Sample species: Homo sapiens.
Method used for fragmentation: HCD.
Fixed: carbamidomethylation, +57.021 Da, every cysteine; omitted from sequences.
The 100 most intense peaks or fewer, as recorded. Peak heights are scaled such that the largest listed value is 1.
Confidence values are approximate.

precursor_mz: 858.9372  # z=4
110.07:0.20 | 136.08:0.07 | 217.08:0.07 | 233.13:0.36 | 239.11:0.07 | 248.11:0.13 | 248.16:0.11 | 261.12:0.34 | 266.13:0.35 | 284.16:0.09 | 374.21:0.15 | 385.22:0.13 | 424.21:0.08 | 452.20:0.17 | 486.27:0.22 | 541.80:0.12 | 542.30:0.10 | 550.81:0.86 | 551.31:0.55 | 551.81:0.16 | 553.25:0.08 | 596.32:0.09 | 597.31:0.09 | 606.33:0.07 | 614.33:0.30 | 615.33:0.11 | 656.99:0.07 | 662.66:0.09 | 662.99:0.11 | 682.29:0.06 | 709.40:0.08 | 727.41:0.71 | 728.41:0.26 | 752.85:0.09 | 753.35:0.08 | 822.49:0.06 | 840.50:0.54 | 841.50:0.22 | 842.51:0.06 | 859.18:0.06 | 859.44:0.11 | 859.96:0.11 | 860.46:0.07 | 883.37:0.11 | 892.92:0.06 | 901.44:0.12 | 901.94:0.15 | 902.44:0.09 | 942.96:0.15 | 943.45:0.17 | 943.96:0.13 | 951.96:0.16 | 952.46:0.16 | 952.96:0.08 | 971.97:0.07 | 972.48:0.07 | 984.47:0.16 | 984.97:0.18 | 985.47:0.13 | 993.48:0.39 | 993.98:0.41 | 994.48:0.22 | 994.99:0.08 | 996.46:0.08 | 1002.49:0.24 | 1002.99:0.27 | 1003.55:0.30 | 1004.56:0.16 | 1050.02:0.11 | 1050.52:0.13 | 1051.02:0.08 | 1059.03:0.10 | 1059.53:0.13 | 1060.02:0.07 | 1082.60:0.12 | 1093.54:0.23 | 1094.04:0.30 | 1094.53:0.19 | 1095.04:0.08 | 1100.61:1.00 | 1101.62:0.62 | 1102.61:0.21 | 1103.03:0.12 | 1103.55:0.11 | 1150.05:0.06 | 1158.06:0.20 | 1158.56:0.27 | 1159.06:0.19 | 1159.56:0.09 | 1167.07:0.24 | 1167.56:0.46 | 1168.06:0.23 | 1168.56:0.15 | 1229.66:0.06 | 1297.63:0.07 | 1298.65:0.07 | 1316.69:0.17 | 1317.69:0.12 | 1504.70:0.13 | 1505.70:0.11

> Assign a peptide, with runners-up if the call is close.
GAHWTENSLGNSLHPTVTTISEPYIIQTHTK
Reliability: confident

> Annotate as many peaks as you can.
248.16 y2; 385.22 y3; 486.27 y4; 614.33 y5; 727.41 y6; 840.50 y7; 1003.55 y8; 1100.61 y9; 550.81 y9++; 1229.66 y10; 1316.69 y11; 266.13 b3; 452.20 b4; 553.25 b5; 883.37 b8; 996.46 b9; 1504.70 b14; 752.85 b14++; 901.44 b17++; 951.96 b18++; 1002.49 b19++; 1059.03 b20++; 1167.07 b22++; 596.32 y5-H2O; 709.40 y6-H2O; 822.49 y7-H2O; 1082.60 y9-H2O; 541.80 y9-H2O++; 606.33 y10-H2O++; 248.11 b3-H2O; 892.92 b17-NH3++; 942.96 b18-H2O++; 993.48 b19-H2O++; 1050.02 b20-H2O++; 1093.54 b21-H2O++; 1158.06 b22-H2O++; 424.21 a4; 217.08 int SE; 233.13 int PY-CO; 239.11 int TH; 261.12 int PY; 374.21 int PYI; 110.07 imm. H; 136.08 imm. Y; 542.30 y9-H2O++ 13C; 551.31 y9++ 13C; 551.81 y9++ 13C2; 615.33 y5 13C; 728.41 y6 13C; 753.35 b14++ 13C; 841.50 y7 13C; 842.51 y7 13C2; 901.94 b17++ 13C; 902.44 b17++ 13C2; 943.45 b18-H2O++ 13C; 943.96 b18-H2O++ 13C2; 952.46 b18++ 13C; 952.96 b18++ 13C2; 993.98 b19-H2O++ 13C; 994.48 b19-H2O++ 13C2; 994.99 b19-H2O++ 13C3; 1002.99 b19++ 13C; 1004.56 y8 13C; 1050.52 b20-H2O++ 13C; 1051.02 b20-H2O++ 13C2; 1059.53 b20++ 13C; 1060.02 b20++ 13C2; 1094.04 b21-H2O++ 13C; 1094.53 b21-H2O++ 13C2; 1095.04 b21-H2O++ 13C3; 1101.62 y9 13C; 1102.61 y9 13C2; 1158.56 b22-H2O++ 13C; 1159.06 b22-H2O++ 13C2; 1159.56 b22-H2O++ 13C3; 1167.56 b22++ 13C; 1168.06 b22++ 13C2; 1168.56 b22++ 13C3; 1317.69 y11 13C; 1505.70 b14 13C

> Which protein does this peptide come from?
Leucine-rich repeat-containing protein 4 (LRRC4, Q9HBW1), residues 615 to 645.

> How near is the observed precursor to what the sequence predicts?
The m/z should be 858.9350 in theory, so the error is +2.5 ppm.

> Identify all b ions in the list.
b3, b4, b5, b8, b9, b14, b17, b18, b19, b20 and b22.